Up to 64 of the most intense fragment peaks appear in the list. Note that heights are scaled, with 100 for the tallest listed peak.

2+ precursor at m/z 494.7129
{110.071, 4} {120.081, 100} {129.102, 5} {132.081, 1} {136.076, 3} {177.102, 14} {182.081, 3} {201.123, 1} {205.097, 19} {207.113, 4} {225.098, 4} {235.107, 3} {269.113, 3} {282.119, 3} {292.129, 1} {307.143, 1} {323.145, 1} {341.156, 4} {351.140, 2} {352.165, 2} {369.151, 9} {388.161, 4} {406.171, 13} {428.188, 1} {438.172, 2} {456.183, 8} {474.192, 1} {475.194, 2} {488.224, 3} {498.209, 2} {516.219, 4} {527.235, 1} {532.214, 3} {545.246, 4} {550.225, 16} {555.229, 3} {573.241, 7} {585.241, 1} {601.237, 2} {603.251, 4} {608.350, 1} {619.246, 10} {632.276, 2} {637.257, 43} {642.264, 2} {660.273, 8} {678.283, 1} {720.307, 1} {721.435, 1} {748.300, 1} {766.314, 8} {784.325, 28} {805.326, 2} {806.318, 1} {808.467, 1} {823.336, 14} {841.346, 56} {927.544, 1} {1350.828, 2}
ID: FGFSGSHSY (prob. 99%)
PTMs: none
Molecular formula: C46H57N11O14
Monoisotopic mass: 987.4086 Da
Share of listed intensity explained: 82%
Backbone bonds with an ion: 7 of 8
Source protein: Seizure 6-like protein 2 (SEZ6L2, Q6UXD5)
Protein positions: 876-884
Measured neutral mass: 987.411 Da
Ions assigned: 110.07 is immonium H | 120.08 is immonium F | 136.08 is immonium Y | 177.10 is a_2 | 182.08 is y_1 | 205.10 is b_2 | 207.11 is internal FS-CO | 225.10 is internal SH | 235.11 is internal FS | 269.11 is y_2 | 282.12 is internal GSH | 292.13 is internal GFS | 352.17 is b_3 | 369.15 is internal SGSH | 388.16 is y_3-H2O | 406.17 is y_3 | 475.19 is y_4-H2O | 532.21 is y_5-H2O | 550.23 is y_5 | 619.25 is y_6-H2O | 637.26 is y_6 | 720.31 is b_7 | 766.31 is y_7-H2O | 784.33 is y_7 | 823.34 is y_8-H2O | 841.35 is y_8

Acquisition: The sample: organism: Homo sapiens infected with Mycobacterium bovis BCG; strain: THP-1; material: macrophage-like cells (PMA-differentiated); treatment: infection with BCG-GFP; extract: HLA class I-bound peptides (W6/32 immunoprecipitation); fraction: pooled odd HPLC fractions. The peptides went into the measurement without being digested by a protease. MS/MS acquired on Orbitrap Fusion Lumos.